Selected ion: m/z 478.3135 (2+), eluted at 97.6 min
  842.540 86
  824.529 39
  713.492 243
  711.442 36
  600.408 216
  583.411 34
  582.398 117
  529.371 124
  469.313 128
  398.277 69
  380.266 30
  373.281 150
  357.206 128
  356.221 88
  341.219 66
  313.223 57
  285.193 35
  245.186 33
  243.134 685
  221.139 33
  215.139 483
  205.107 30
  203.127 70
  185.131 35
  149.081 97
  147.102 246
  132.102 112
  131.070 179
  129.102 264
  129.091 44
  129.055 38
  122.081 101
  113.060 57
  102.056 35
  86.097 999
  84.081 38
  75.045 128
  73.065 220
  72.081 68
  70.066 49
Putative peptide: IEIAGVKLL
Match confidence: very strong
Modifications: none | Precursor error: +1.1 ppm | Matched intensity: 63% | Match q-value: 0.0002 | Protein match: Cleavage and polyadenylation specificity factor subunit 3 (CPSF3, Q9UKF6) | Position in protein: 167-175 | Species: Homo sapiens
Labelled peaks: 72.081 -> immonium V | 84.081 -> immonium K-17 | 86.097 -> immonium L/I | 102.056 -> immonium E | 132.102 -> y1 | 215.139 -> a2 | 243.134 -> b2 | 245.186 -> y2 | 285.193 -> internal GVK | 341.219 -> internal IAGV | 356.221 -> b3 | 373.281 -> y3 | 398.277 -> internal GVKL | 529.371 -> y5 | 600.408 -> y6 | 711.442 -> b7 | 713.492 -> y7 | 824.529 -> b8 | 842.540 -> y8

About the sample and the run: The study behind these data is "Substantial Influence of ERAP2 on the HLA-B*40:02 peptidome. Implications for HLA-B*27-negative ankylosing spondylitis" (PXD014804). Organism(s): Homo sapiens. Data were acquired on peptides that had not been treated with a protease. Run on Q Exactive, fragmented with HCD.